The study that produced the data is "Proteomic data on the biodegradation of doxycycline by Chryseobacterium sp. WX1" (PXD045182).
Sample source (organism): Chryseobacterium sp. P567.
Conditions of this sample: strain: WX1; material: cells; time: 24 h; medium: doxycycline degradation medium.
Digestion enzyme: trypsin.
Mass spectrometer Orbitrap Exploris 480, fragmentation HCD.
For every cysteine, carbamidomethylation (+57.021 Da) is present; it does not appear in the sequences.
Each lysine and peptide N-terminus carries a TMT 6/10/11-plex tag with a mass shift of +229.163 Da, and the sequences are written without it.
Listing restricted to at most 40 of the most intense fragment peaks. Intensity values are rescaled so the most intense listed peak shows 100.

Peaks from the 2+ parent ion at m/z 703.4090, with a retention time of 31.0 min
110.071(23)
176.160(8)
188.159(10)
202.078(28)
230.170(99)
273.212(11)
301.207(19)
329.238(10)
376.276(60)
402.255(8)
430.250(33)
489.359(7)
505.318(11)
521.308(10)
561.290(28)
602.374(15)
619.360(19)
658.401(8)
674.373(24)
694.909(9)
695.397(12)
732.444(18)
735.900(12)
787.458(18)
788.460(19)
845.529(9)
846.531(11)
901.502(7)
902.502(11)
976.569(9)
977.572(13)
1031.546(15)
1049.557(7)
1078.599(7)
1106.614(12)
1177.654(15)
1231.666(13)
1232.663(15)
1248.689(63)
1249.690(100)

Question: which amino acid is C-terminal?
Lysine, K.

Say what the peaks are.
376.276: y1 +K, 505.318: y2 +E, 619.360: y3 +N, 732.444: y4 +L, 845.529: y5 +L, 976.569: y6 +M, 301.207: b1 +A, 430.250: b2 +E, 561.290: b3 +M, 674.373: b4 +L, 787.458: b5 +L, 901.502: b6 +N, 273.212: a1, 402.255: a2, 230.170: cleaved tag, 788.460: b5 13C

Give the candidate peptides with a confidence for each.
AEMLLNEK
Posterior probability: 99%

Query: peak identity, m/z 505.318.
The signal at m/z 505.318 corresponds to y2, namely the last 2 residues (EK), charge 1+.

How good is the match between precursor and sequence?
Referenced to the computed m/z of 703.4099, the error is -1.3 ppm.

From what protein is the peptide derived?
YiaAB two helix domain-containing protein (EG352_09025, A0AAD1DW47, Chryseobacterium indologenes), residues 32 to 39; number of other genes with the same peptide: 1.